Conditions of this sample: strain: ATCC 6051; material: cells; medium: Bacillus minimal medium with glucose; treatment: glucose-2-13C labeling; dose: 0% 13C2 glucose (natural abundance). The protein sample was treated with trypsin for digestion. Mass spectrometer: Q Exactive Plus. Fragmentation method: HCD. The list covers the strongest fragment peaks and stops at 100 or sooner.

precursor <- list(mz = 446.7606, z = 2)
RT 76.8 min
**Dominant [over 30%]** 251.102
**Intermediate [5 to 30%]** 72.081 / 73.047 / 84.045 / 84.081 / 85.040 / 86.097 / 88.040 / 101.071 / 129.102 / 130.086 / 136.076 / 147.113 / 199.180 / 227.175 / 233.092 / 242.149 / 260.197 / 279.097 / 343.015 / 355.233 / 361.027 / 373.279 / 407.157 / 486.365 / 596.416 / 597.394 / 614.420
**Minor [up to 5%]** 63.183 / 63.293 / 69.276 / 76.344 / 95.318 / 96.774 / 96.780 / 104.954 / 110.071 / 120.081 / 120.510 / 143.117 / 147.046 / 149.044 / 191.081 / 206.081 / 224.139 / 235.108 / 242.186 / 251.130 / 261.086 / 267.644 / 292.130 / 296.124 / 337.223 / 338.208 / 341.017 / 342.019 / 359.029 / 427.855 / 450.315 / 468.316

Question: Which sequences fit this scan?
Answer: DYQLLLK (prob. 98%)

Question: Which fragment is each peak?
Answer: 84.05 Q-NH3 immonium; 84.08 K-NH3 immonium; 86.10 L/I immonium; 88.04 a1; 101.07 Q immonium; 129.10 y1-H2O; 130.09 y1-NH3; 136.08 Y immonium; 147.11 y1; 199.18 int LL-CO; 227.18 int LL; 242.15 int QL; 242.19 y2-H2O; 251.10 a2; 260.20 y2; 261.09 b2-H2O; 279.10 b2; 292.13 int YQ; 355.23 int QLL; 373.28 y3; 407.16 b3; 468.32 int QLLL; 486.37 y4; 597.39 y5-NH3; 614.42 y5

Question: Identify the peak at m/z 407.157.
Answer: The ion b3 accounts for m/z 407.157: the first 3 residues (DYQ), charge 1+.

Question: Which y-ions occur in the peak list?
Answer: y1, y2, y3, y4 and y5.